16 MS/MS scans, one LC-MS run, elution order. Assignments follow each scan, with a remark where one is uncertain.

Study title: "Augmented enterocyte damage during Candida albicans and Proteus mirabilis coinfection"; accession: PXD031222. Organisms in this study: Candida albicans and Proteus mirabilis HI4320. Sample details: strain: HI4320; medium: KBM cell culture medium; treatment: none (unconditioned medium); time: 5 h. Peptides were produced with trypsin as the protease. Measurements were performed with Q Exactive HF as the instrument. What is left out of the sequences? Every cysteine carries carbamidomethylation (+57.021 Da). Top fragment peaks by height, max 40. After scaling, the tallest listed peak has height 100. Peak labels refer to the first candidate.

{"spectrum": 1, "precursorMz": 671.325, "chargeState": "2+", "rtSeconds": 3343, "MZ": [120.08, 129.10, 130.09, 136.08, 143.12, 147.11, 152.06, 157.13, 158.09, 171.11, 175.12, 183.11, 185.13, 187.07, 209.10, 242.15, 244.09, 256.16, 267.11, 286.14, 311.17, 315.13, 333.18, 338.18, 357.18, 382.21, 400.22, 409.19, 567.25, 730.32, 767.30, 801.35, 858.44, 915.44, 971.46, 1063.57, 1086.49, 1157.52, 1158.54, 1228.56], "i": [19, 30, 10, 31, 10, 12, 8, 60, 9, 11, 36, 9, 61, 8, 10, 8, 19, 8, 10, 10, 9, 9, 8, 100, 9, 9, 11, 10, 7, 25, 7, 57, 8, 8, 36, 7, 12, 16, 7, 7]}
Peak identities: y1 (175.12), y2 (338.18), y4 (567.25), y5 (730.32), y6 (801.35), y8 (971.46), y9 (1086.49), y10 (1157.52), y11 (1228.56), b2 (185.13), b3 (256.16), y1-NH3 (158.09), a2 (157.13), internal-GI-CO (143.12), internal-GI (171.11), internal-AD (187.07), internal-GIA (242.15), internal-ADG (244.09), internal-DGI (286.14), internal-AADG (315.13), internal-ADGI (357.18), immonium Y (136.08)
Rank 1: LAADGIAYNDYR, very high, 99%
PTMs: none
Formula: C59H88N16O20

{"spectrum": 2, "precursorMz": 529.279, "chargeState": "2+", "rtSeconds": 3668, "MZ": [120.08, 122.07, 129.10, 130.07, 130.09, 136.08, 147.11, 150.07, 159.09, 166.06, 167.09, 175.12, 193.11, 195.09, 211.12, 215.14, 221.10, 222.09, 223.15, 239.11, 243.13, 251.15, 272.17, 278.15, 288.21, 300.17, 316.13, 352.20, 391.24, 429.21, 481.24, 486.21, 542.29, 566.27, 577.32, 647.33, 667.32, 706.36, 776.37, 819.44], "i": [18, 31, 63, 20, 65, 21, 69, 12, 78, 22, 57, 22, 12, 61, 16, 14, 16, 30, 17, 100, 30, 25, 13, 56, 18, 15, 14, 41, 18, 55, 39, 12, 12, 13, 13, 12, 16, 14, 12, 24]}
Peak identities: y1 (147.11), y2 (278.15), y3 (391.24), y4 (577.32), y5 (706.36), y6 (819.44), b2 (239.11), b3 (352.20), b4 (481.24), b5 (667.32), y1-H2O (129.10), y1-NH3 (130.09), b2-H2O (221.10), a2 (211.12), internal-LE-CO (215.14), internal-HL-CO (223.15), internal-LE (243.13), internal-HL (251.15), internal-WL-CO (272.17), internal-WL (300.17), internal-EW (316.13), internal-LEW (429.21), internal-LEWL (542.29), internal-HLEW (566.27), immonium W (159.09)
Rank 1: THLEWLMK, very high, 99%
PTMs: none
Formula: C49H76N12O12S

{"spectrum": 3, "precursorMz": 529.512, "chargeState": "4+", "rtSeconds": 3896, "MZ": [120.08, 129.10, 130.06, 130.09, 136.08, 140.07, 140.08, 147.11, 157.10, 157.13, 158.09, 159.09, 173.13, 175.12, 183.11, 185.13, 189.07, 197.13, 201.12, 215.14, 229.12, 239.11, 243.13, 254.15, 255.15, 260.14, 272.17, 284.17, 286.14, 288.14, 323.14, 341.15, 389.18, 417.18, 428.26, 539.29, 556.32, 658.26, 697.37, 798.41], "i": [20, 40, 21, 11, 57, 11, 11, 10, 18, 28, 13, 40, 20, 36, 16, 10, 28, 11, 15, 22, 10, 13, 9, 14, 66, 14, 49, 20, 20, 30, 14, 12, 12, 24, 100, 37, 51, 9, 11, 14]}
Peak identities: y1 (175.12), y2 (272.17), y4 (428.26), y5 (556.32), y1-NH3 (158.09), y2-NH3 (255.15), y5-NH3 (539.29), b3-H2O (341.15), b11-H2O++ (658.26), internal-GV-CO (129.10), internal-GV (157.10), internal-SL-CO (173.13), internal-SL-H2O (183.11), internal-VP (197.13), internal-SL (201.12), internal-HT (239.11), internal-GVP (254.15), immonium Y (136.08)
Rank 1: ETQYHTHYDASLLQGVPR, low, 60%

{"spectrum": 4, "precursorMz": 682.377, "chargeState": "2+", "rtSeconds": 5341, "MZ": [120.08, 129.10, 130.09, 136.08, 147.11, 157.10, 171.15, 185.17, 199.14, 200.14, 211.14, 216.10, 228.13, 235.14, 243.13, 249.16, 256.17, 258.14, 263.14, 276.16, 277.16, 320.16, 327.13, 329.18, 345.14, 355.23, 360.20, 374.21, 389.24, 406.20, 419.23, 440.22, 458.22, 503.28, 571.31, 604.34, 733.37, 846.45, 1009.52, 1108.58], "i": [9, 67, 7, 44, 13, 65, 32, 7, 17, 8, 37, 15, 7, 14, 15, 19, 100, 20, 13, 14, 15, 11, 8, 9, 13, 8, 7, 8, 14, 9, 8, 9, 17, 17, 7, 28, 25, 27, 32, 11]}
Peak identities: y1 (147.11), y2 (276.16), y3 (389.24), y4 (503.28), y5 (604.34), y6 (733.37), y7 (846.45), y8 (1009.52), b2 (157.10), b3 (256.17), b4 (355.23), y1-NH3 (130.09), y2-H2O (258.14), a2 (129.10), internal-VV-CO (171.15), internal-VV (199.14), internal-NI-CO (200.14), internal-TN (216.10), internal-NI (228.13), internal-VY-CO (235.14), internal-LE (243.13), internal-YL-CO (249.16), internal-VY (263.14), internal-YL (277.16), internal-ETN-H2O (327.13), internal-TNI (329.18), internal-ETN (345.14), internal-YLE (406.20), internal-LETN (458.22), immonium Y (136.08)
Rank 1: GVVVYLETNIEK, very high, 99%
PTMs: none
Formula: C62H102N14O20

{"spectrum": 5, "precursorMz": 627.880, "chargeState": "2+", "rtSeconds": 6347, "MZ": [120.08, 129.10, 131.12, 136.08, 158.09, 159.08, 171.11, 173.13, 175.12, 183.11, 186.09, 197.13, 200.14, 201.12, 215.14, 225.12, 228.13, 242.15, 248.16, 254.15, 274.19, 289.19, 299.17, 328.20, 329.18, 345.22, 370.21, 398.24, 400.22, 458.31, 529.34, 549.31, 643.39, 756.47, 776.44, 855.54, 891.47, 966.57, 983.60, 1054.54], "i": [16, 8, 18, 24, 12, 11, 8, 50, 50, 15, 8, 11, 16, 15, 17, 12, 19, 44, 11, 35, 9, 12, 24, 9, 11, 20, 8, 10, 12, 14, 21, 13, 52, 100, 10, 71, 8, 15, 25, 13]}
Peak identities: y1 (175.12), y2 (274.19), y3 (345.22), y4 (458.31), y5 (529.34), y6 (643.39), y7 (756.47), y8 (855.54), y9 (983.60), b2 (159.08), b4 (400.22), y1-NH3 (158.09), y3-NH3 (328.20), y9-NH3 (966.57), b3-H2O (254.15), internal-AV (171.11), internal-SL-CO (173.13), internal-SL-H2O (183.11), internal-NA (186.09), internal-QV-CO (200.14), internal-SL (201.12), internal-QV (228.13), internal-LQ (242.15), internal-LNA (299.17), internal-SLQ (329.18), internal-NAIA (370.21), internal-VLNA (398.24)
Rank 1: ASLQVLNAIAVR, very high, 99%
PTMs: none
Formula: C55H99N17O16

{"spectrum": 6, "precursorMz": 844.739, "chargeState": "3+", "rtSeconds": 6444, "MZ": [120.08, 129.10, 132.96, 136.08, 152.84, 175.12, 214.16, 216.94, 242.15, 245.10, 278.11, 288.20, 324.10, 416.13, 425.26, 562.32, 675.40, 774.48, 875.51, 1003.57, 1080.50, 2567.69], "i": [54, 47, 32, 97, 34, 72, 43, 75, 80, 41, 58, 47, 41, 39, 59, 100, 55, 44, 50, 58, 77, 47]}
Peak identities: y1 (175.12), y2 (288.20), y3 (425.26), y4 (562.32), y5 (675.40), y7 (875.51), y8 (1003.57), internal-YN (278.11), immonium F (120.08), immonium Y (136.08)
Rank 1: LPMFYNM(ox)TEEEQQTVIHHIR, low, 50% / LPM(ox)FYNMTEEEQQTVIHHIR, low, 40%
Same sequence; the site is what is uncertain.

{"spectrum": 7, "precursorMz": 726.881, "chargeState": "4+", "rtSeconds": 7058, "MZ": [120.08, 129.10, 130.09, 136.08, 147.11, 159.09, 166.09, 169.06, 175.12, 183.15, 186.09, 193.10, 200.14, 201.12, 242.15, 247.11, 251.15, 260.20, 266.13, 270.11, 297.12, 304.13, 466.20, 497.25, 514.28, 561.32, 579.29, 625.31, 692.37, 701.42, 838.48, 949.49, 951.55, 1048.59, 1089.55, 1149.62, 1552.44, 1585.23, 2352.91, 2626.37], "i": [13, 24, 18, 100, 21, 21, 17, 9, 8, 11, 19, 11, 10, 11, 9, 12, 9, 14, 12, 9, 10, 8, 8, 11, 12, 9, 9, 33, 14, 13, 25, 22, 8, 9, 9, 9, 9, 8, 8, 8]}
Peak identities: y1 (147.11), y2 (260.20), y6 (701.42), y7 (838.48), y8 (951.55), b2 (247.11), b4 (497.25), b5 (625.31), b9 (949.49), y1-H2O (129.10), y1-NH3 (130.09), internal-QG (186.09), internal-IQ (242.15), internal-IH (251.15), internal-HQ (266.13), internal-HAQE (466.20), immonium Y (136.08)
Rank 1: VM(ox)IHQPLGGYQGQATDIQIHAQEILK, high, 90%
PTMs: oxidation on M2
Formula: C128H206N36O39S

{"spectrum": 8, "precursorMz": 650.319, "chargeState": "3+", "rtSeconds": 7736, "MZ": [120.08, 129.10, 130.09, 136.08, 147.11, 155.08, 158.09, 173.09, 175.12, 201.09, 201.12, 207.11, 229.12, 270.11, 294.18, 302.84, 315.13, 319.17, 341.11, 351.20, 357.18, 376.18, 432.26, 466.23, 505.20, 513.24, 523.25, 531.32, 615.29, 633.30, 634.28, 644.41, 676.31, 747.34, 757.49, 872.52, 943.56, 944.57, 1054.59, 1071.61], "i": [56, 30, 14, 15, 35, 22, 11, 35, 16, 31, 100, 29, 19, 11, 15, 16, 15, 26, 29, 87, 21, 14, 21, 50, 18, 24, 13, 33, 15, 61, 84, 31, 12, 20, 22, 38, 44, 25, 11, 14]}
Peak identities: y1 (147.11), y3 (376.18), y4 (513.24), y5 (676.31), y6 (747.34), b2 (201.09), b6 (634.28), y1-H2O (129.10), y1-NH3 (130.09), b3-H2O (270.11), a2 (173.09), immonium F (120.08), immonium Y (136.08)
Rank 1: AESFQAVADAVIAYHNDK, high, 90%
PTMs: none
Formula: C86H129N23O29
Looks chimeric with: DIQADLIVIGSR (2+, m/z 650.37): y1 (175.12), b2 (229.12), y3 (319.17), b3 (357.18), y4 (432.26), y5 (531.32), y6 (644.41), y7 (757.49), y8 (872.52), y9 (943.56)

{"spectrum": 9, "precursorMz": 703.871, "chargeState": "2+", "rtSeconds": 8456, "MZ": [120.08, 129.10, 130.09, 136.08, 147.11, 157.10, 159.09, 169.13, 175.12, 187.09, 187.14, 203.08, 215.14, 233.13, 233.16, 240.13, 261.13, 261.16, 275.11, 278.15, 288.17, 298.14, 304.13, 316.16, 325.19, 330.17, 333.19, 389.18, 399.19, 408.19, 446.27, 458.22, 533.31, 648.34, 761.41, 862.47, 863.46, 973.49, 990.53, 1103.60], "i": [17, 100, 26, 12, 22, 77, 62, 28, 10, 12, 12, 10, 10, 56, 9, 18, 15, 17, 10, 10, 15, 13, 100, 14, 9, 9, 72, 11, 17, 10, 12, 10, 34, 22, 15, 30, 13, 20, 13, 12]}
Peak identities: y1 (147.11), y2 (333.19), y3 (446.27), y4 (533.31), y5 (648.34), y6 (761.41), y7 (862.47), y8 (990.53), y9 (1103.60), b2 (157.10), b3 (304.13), y1-NH3 (130.09), y8-NH3 (973.49), b3-CH4SO (240.13), a2 (129.10), internal-TL-CO (187.14), internal-TL (215.14), internal-M(ox)L-CO (233.13), internal-M(ox)L (261.13), internal-TLD (330.17), internal-M(ox)LQ (389.18), internal-QTLD (458.22), immonium W (159.09)
Rank 1: GVM(ox)LQTLDSLWK, very high, 99%
PTMs: oxidation on M3
Formula: C63H103N15O19S

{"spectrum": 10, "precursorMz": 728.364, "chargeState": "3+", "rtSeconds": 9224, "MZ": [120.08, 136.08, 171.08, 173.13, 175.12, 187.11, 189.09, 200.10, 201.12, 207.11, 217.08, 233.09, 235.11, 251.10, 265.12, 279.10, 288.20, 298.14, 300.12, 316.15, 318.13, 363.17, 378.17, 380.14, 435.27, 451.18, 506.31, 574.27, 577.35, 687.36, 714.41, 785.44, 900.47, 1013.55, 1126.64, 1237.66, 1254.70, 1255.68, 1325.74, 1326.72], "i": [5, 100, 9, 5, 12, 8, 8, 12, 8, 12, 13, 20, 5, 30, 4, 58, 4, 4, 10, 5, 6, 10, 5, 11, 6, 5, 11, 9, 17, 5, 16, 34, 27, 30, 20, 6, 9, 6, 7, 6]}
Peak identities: y1 (175.12), y2 (288.20), y3 (435.27), y4 (506.31), y5 (577.35), y6 (714.41), y7 (785.44), y8 (900.47), y9 (1013.55), y10 (1126.64), y11 (1254.70), y12 (1325.74), b2 (279.10), b3 (378.17), y11-NH3 (1237.66), a2 (251.10), internal-TS-H2O (171.08), internal-VT-CO (173.13), internal-TS (189.09), internal-AQ (200.10), internal-VT (201.12), internal-YA-CO (207.11), internal-SE (217.08), internal-YA (235.11), internal-DVT-H2O (298.14), internal-TSE-H2O (300.12), internal-DVT (316.15), internal-TSE (318.13), internal-YAQ (363.17), internal-SEY (380.14), internal-SEYA (451.18), immonium F (120.08), immonium Y (136.08)
Rank 1: YDVTSEYAQLLDAHAAFLR, very high, 99%
PTMs: none
Formula: C99H147N25O31

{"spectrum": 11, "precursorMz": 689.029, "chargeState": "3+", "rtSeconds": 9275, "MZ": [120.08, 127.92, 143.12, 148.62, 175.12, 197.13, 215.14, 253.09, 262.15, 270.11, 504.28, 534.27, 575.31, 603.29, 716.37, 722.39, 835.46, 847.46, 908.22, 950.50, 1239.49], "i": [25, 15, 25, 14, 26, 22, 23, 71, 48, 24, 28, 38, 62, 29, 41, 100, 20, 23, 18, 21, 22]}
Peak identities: y1 (175.12), y2 (262.15), y4 (504.28), y5 (575.31), y6 (722.39), y7 (835.46), b2 (253.09), b5 (534.27), b8 (847.46), b6-H2O (603.29), b7-H2O (716.37), internal-PGD (270.11), immonium F (120.08)
Rank 1: DHPLASLLPGDNLFAIESR, very high, 99%
PTMs: none
Formula: C92H145N25O29

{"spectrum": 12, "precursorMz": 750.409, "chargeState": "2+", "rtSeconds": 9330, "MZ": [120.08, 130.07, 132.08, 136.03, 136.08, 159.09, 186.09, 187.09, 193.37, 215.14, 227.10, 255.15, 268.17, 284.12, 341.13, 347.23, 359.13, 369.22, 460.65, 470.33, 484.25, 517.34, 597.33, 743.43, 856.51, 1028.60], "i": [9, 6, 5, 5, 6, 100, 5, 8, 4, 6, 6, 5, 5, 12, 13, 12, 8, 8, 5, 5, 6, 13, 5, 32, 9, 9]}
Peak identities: y3 (347.23), y5 (517.34), y7 (743.43), y8 (856.51), y10 (1028.60), b3 (359.13), b3-H2O (341.13), internal-LT (215.14), internal-PE (227.10), internal-PEG (284.12), internal-PEGLSL (597.33), immonium W (159.09)
Rank 1: GDWLTALPEGLSLK, high, 90%
PTMs: none
Formula: C69H110N16O21

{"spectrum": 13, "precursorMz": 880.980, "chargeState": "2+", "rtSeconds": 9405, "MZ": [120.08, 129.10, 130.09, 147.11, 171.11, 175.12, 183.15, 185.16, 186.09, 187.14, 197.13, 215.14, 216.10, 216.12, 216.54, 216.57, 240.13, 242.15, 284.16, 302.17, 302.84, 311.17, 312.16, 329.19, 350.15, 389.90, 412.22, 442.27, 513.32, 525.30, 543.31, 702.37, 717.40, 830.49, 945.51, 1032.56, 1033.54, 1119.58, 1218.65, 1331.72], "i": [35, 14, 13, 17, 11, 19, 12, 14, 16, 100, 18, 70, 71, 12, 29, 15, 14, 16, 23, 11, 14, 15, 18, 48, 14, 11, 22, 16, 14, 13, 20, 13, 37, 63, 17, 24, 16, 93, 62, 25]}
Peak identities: y1 (175.12), y4 (442.27), y5 (513.32), y7 (717.40), y8 (830.49), y9 (945.51), y10 (1032.56), y11 (1119.58), y12 (1218.65), y13 (1331.72), b2 (215.14), b3 (302.17), b5 (543.31), y3-NH3 (312.16), b2-H2O (197.13), b3-H2O (284.16), b4-H2O (412.22), b5-H2O (525.30), a2 (187.14), internal-SQ (216.10), internal-QL (242.15), immonium F (120.08)
Rank 1: TLSQLVSSDLGFALGPR, very high, 99%
PTMs: none
Formula: C78H129N21O25

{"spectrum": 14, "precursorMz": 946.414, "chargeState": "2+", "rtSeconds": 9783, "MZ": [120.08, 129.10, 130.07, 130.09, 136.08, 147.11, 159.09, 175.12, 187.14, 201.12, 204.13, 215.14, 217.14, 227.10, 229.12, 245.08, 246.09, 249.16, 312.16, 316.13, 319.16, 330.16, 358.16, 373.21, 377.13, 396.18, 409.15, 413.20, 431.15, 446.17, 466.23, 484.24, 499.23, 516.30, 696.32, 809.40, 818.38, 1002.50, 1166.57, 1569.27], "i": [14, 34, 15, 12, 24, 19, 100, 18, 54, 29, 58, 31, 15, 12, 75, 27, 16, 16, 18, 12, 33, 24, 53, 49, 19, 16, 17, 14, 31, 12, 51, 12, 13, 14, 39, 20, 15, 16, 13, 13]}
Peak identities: y1 (147.11), y2 (204.13), y3 (319.16), y4 (466.23), y6 (696.32), y7 (809.40), b2 (229.12), b3 (358.16), y1-H2O (129.10), y1-NH3 (130.09), a2 (201.12), a3 (330.16), internal-LT-CO (187.14), internal-LT (215.14), internal-DE (245.08), internal-MN (246.09), internal-EW (316.13), internal-MMN (377.13), internal-MNY (409.15), internal-DEW (431.15), immonium F (120.08), immonium Y (136.08), immonium W (159.09)
Rank 1: IDEWMMNYLTEFDGK, very high, 99%
PTMs: none
Formula: C85H122N18O27S2

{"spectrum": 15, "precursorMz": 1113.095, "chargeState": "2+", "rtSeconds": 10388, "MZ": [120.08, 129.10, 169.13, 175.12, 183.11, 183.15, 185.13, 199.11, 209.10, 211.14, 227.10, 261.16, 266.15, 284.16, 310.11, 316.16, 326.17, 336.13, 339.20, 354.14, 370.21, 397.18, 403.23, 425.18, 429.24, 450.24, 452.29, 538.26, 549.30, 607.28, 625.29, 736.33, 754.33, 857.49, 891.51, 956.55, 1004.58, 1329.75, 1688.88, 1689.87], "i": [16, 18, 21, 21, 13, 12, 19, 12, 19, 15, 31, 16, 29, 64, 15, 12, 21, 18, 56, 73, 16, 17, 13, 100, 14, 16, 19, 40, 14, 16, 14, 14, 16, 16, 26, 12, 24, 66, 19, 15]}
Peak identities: y2 (261.16), y4 (403.23), b3 (354.14), b4 (425.18), b5 (538.26), b6 (625.29), b7 (754.33), y1-H2O (129.10), b3-H2O (336.13), b6-H2O (607.28), b7-H2O (736.33), a4 (397.18), internal-PAF (316.16), internal-LAAN (370.21), immonium F (120.08)
Rank 1: DTHALSEPAFISVLEVLAANK, high, 90%
PTMs: none
Formula: C100H161N25O32

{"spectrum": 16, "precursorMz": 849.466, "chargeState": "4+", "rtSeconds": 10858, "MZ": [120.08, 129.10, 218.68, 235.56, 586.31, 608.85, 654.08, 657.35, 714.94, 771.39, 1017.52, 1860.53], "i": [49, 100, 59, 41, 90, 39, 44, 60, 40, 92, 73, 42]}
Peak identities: y5 (586.31), y6 (657.35), y7 (771.39), y9 (1017.52), immonium F (120.08)
Rank 1: KVPTNTDILGSIALSSLPSIEQIFVNAPAGWR, low, 60%